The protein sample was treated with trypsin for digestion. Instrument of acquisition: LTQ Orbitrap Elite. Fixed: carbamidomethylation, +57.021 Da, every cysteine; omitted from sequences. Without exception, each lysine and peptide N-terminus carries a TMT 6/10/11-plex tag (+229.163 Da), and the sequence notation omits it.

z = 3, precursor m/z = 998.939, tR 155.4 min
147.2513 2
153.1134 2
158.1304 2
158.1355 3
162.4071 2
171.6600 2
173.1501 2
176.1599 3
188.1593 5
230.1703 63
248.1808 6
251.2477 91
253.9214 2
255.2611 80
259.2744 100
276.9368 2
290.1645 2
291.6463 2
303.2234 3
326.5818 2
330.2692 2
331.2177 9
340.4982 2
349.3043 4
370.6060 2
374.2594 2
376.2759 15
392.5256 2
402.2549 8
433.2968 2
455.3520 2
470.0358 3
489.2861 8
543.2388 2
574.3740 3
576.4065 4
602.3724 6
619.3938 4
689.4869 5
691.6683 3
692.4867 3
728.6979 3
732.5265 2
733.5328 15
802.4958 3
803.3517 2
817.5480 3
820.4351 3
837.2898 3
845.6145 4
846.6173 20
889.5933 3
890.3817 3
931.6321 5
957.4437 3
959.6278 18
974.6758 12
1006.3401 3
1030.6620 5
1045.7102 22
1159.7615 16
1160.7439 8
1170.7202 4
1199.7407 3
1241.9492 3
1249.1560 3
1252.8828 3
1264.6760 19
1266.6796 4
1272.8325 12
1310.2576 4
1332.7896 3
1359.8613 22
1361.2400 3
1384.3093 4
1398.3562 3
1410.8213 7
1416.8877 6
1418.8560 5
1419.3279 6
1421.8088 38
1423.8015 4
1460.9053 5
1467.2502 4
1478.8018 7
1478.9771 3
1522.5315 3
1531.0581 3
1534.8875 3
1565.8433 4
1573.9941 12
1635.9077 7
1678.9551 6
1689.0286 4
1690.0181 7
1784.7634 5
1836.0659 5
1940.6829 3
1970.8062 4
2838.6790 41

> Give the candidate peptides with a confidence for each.
TASLKAEFDLTSLNAQLKK
Estimated confidence: 0.99

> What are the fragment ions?
intact tag 230.1703
a1 303.2234
b1 331.2177
a2 374.2594
y1 376.2759
b2 402.2549
b3 489.2861
a4 574.3740
b4 602.3724
y2 733.5328
y3 846.6173
a5 931.6321
b5 959.6278
y4 974.6758
b6 1030.6620
y5 1045.7102
y6 1159.7615
y7 1272.8325
b18^2+ 1310.2576
y18^2+ 1332.7896
y8 1359.8613
b9 1421.8088
y9 1460.9053
b10 1534.8875
y10 1573.9941
b11 1635.9077
y11 1689.0286
y11 iso1 1690.0181
b13 1836.0659

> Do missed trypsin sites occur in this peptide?
2, on the C-terminal side of K5 and K18.